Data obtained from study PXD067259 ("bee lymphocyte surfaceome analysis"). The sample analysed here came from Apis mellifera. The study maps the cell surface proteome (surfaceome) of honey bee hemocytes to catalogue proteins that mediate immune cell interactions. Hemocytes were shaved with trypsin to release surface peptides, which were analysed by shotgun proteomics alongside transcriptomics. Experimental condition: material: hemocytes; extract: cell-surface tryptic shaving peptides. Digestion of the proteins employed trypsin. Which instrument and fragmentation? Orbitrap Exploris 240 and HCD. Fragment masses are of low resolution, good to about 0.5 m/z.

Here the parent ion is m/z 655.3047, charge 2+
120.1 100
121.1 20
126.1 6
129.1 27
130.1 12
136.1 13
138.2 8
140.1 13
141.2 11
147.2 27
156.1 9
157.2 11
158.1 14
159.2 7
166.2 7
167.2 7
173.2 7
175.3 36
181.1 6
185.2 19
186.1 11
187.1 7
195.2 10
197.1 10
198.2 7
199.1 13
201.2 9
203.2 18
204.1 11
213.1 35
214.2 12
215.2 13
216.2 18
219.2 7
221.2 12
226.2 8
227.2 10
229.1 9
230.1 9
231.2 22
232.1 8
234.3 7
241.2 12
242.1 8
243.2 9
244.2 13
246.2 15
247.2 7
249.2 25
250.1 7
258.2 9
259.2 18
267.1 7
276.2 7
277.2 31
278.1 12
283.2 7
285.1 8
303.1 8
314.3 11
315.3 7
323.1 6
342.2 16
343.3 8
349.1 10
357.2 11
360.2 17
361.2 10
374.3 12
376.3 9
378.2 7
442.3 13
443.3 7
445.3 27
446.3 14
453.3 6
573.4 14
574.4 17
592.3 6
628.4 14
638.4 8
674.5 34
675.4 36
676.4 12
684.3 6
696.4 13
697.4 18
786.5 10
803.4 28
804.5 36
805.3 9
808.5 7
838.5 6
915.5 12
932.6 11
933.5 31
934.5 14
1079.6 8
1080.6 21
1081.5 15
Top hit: ETFEETQAQAR (firm, 99%)
Calculated mass: 1308.5946 Da
Error: +0.2 ppm
Matched intensity: 31%
Cleavages seen: 9 of 10
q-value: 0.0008
Species: Apis mellifera
Observed mass: 1308.595 Da
Residues whose order the peaks leave open: E1-T2
What each peak is: y1 175.3; y2 246.2; y3 374.3; y4 445.3; y5 573.4; y6 674.5; y7 803.4; y8 932.6; y9 1079.6; b2 231.2; b3 378.2; y1-H2O 157.2; y1-NH3 158.1; y7-NH3 786.5; y8-NH3 915.5; b2-H2O 213.1; b3-H2O 360.2; a2 203.2; F immonium 120.1